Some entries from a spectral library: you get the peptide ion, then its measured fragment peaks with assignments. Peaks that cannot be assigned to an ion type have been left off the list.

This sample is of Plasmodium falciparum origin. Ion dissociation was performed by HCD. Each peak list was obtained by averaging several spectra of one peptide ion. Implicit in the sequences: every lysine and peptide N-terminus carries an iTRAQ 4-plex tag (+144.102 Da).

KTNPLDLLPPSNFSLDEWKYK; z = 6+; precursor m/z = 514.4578
[136.076, 2%] [Imm-Y], [145.108, 3%] [tag ion], [157.097, 3%] [PS-CO internal], [159.092, 4%] [Imm-W],
[167.082, 2%] [PS-H2O internal], [173.129, 3%] [SL-CO internal], [185.092, 2%] [PS internal], [195.113, 2%] [PP internal],
[201.124, 3%] [SL internal], [202.083, 2%] [SN internal], [217.082, 1%] [DE-CO internal], [229.118, 2%] [LD internal],
[245.077, 1%] [DE internal], [264.135, 2%] [PPS-H2O internal], [281.125, 2%] [PSN-H2O internal], [282.145, 2%] [PPS internal],
[291.216, 9%] [y1], [299.136, 4%] [PSN internal], [316.703, 17%] [b3++], [326.171, 5%] [PLD internal],
[363.742, 5%] [y3++], [365.229, 13%] [b4++], [396.188, 7%] [PPSN internal], [421.771, 6%] [b5++],
[454.279, 9%] [y2], [456.782, 12%] [y4++], [470.773, 2%] [b6-NH3++], [479.285, 100%] [b6++],
[512.298, 6%] [y5-H2O++], [521.303, 11%] [y5++], [535.827, 17%] [b7++], [543.257, 3%] [PPSNF internal],
[570.313, 1%] [EWK-H2O internal], [578.817, 14%] [y6++], [588.327, 1%] [EWK internal], [592.370, 3%] [b8++],
[601.318, 2%] [y12+++], [601.653, 2%] [y12+++ M+1], [630.290, 2%] [PPSNFS internal], [632.399, 9%] [b3],
[633.669, 8%] [y13+++], [635.360, 9%] [y7++], [678.875, 6%] [y8++], [726.481, 4%] [y3],
[752.410, 3%] [y9++], [809.431, 2%] [y10++], [852.948, 4%] [y11++], [901.474, 2%] [y12++],
[912.559, 2%] [y4], [957.563, 9%] [b6], [1041.602, 1%] [y5], [1070.647, 2%] [b7],
[1156.625, 2%] [y6], [1183.734, 2%] [b8]
How sure: very high

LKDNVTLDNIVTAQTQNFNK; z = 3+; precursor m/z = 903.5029
[145.107, 27%] [tag ion], [201.121, 7%] [VT internal], [228.132, 6%] [NI internal], [291.212, 53%] [y1],
[323.209, 10%] [b3++], [343.157, 7%] [LDN internal], [380.230, 19%] [b4++], [405.254, 33%] [y2],
[429.764, 23%] [b5++], [471.282, 32%] [b6-H2O++], [480.288, 29%] [b6++], [527.825, 8%] [b7-H2O++],
[536.830, 14%] [b7++], [552.322, 22%] [y3], [594.343, 100%] [b8++], [642.359, 7%] [b9-H2O++],
[642.853, 19%] [b9-NH3++], [645.413, 20%] [b3], [649.338, 6%] [y4-NH3], [651.365, 95%] [b9++],
[666.365, 22%] [y4], [707.907, 20%] [b10++], [759.456, 14%] [b4], [777.397, 12%] [y5-NH3],
[794.424, 9%] [y5], [830.529, 7%] [a5], [858.526, 17%] [b5], [878.446, 5%] [y6-NH3],
[895.472, 20%] [y6], [941.564, 8%] [b6-H2O], [959.574, 7%] [b6], [1006.504, 8%] [y7-NH3],
[1023.529, 8%] [y7], [1072.659, 4%] [b7], [1077.544, 4%] [y8-NH3], [1094.569, 10%] [y8],
[1178.591, 5%] [y9-NH3], [1187.684, 11%] [b8], [1195.615, 15%] [y9], [1294.685, 7%] [y10],
[1301.725, 14%] [b9]
How sure: very high